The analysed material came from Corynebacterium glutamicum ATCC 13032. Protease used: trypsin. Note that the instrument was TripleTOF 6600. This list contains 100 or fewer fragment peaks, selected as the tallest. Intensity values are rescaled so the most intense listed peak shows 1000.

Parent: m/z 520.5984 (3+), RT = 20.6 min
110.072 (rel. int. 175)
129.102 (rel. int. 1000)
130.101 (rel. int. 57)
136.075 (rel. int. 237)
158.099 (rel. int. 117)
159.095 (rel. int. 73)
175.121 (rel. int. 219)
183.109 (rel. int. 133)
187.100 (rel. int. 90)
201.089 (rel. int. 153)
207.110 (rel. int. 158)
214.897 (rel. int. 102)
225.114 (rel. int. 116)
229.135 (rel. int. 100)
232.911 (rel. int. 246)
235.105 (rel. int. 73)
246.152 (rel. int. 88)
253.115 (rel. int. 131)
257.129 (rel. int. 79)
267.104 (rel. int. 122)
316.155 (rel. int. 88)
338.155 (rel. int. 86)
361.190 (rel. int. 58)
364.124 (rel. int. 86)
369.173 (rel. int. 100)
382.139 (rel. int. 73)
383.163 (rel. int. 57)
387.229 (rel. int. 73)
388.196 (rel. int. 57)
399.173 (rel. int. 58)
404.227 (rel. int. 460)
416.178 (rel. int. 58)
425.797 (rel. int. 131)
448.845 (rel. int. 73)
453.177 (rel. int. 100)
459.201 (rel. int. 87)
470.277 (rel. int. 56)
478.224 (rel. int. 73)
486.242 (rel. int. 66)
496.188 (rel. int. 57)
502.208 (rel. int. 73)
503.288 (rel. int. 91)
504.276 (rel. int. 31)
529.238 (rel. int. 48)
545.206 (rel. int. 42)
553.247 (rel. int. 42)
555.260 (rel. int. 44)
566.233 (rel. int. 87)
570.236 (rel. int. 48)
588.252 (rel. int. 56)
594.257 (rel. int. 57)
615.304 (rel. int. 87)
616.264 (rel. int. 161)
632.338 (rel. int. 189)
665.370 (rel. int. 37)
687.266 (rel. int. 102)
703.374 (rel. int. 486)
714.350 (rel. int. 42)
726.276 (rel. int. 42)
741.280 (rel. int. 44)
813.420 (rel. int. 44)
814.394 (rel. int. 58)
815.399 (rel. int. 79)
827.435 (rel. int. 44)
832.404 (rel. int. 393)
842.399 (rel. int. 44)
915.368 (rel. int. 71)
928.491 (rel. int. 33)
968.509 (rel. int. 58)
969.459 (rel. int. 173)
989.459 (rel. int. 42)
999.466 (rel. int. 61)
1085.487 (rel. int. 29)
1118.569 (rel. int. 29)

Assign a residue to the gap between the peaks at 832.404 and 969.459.
The interval measures 137.055 and matches histidine (H), residue mass 137.059.

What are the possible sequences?
LKAYDHEAIDASAR
Est. probability: 0.98

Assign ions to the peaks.
110.072 immonium H | 136.075 immonium Y | 175.121 y1 | 246.152 y2 | 364.124 internal DHE-H2O | 382.139 internal DHE | 404.227 y4 | 453.177 internal DHEA | 615.304 y6-NH3 | 632.338 y6 | 703.374 y7 | 814.394 y8-H2O | 815.399 y8-NH3 | 832.404 y8 | 969.459 y9

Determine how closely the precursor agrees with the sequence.
With a calculated m/z of 520.5986, the error comes to -0.4 ppm.

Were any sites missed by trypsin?
Missed after K2; count 1.

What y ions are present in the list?
y1, y2, y4, y6, y7, y8 and y9.